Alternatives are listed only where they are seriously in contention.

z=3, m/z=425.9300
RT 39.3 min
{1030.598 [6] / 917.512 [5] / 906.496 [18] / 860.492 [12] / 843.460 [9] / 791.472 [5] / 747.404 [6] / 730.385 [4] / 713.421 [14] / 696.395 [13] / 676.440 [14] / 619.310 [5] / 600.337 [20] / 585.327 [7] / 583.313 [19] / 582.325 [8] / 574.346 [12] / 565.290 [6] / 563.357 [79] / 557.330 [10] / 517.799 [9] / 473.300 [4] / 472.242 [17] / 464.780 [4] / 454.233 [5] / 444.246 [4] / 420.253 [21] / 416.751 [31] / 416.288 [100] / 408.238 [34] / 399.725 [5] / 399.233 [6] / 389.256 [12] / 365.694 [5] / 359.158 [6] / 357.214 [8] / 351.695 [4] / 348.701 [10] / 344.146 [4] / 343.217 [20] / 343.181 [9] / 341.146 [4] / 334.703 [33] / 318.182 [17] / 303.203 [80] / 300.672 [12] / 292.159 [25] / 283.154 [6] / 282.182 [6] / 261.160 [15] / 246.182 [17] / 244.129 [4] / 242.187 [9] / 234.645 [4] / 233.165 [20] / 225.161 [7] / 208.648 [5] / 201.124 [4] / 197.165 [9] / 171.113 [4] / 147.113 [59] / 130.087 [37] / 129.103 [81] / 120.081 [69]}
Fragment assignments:
mz,ion
147.113,y1
246.182,y2
303.203,y3
416.288,y4
208.648,y4^2+
563.357,y5
282.182,y5^2+
676.440,y6
791.472,y7
906.496,y8
517.799,y9^2+
574.346,y10^2+
242.187,b2
600.337,b5
300.672,b5^2+
713.421,b6
357.214,b6^2+
860.492,b7
1030.598,b9
129.103,y1-H2O
130.087,y1-NH3
225.161,b2-NH3
234.645,b4-NH3^2+
582.325,b5-H2O
583.313,b5-NH3
292.159,b5-NH3^2+
696.395,b6-NH3
348.701,b6-NH3^2+
843.460,b7-NH3
420.253,precursor-NH3^3+
171.113,internal LG
233.165,internal LF-CO
244.129,internal KD
261.160,internal LF
318.182,internal FLG
344.146,internal DDL
359.158,internal KDD
472.242,internal LKDD
120.081,imm F
Putative peptide: KLKDDLFLGVK, probability 0.99
Modifications: none; Chemical formula: C60H102N14O16; Explained intensity: 78%; Backbone bonds with an ion: 10 of 10; Protein match: Histone-lysine N-methyltransferase SMYD1 (SMYD1, Q8NB12); Residues: 282-292; Precursor neutral mass: 1274.768 Da; Residues the ladder does not order: none

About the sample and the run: The biological material was derived from Homo sapiens. enzyme=trypsin. These are HCD spectra.